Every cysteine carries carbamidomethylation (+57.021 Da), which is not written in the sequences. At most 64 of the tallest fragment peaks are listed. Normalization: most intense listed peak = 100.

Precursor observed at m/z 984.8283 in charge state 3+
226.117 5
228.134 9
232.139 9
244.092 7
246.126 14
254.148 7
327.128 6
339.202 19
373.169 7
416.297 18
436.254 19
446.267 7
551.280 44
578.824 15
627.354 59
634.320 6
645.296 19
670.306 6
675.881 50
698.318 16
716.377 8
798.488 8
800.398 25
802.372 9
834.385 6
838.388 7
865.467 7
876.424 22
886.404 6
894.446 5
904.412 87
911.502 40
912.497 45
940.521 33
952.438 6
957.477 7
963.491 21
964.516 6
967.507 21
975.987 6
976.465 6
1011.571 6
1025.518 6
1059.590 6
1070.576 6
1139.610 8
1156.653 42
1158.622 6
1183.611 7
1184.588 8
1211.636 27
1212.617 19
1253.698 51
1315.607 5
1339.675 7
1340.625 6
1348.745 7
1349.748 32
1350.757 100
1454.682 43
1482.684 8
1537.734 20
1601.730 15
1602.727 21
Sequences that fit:
1) [+43.0058]-SFRPDTSAPPIQDM[+15.9949]PPPGGFPAVDLKR	30%
2) something else	70%
Fragment assignments: 416.297 y3+, 798.488 y7+, 1059.590 y10+, 1156.653 y11+, 578.824 y11++, 1253.698 y12+, 627.354 y12++, 1350.757 y13+, 675.881 y13++, 834.385 b7+, 1212.617 b11+, 1602.727 b14+, 1139.610 y11-NH3+, 967.507 y18-NH3++, 963.491 precursor-CH4SO+++, 339.202 int(PIQ), 436.254 int(PPIQ), 551.280 int(PPIQD), 698.318 int(PPIQDM[+15.9949])

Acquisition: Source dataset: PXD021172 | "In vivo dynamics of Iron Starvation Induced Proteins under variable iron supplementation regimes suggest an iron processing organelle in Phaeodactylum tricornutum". The sample under study is from Phaeodactylum tricornutum. Sample details: material: cells. Enzyme: trypsin. The mass spectrometer used for acquisition was Q Exactive Plus.